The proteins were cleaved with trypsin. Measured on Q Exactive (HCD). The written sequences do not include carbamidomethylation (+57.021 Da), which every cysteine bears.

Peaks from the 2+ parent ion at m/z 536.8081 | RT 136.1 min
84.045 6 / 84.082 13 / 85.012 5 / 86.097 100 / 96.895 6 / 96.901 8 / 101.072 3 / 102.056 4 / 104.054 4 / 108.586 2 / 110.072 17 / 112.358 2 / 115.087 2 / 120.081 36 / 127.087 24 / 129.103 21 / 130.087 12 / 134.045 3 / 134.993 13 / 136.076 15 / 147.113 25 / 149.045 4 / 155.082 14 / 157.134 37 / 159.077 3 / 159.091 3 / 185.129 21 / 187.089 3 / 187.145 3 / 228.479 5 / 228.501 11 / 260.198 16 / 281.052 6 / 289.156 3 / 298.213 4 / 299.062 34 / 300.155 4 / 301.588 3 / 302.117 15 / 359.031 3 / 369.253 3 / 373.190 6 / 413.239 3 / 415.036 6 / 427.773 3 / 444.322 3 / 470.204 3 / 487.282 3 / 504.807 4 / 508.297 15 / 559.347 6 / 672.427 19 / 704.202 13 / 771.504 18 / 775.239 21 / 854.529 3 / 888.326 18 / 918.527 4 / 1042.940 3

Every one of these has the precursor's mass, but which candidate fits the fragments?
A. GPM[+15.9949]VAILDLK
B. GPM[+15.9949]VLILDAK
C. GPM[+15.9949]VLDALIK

C, namely GPM[+15.9949]VLDALIK.

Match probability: 99%
Fragment ions: immonium K-NH3 84.08; immonium L/I 86.10; immonium M 104.05; a2 127.09; y1-H2O 129.10; y1-NH3 130.09; y1 147.11; b2 155.08; int(AL-CO) 157.13; int(AL) 185.13; y2 260.20; int(ALI) 298.21; int(LDA) 300.16; b3 302.12; int(LDAL) 413.24; y4 444.32; parent-CH4SO 2+ 504.81; y9 2+ 508.30; y5 559.35; y6 672.43; y7 771.50; y8 918.53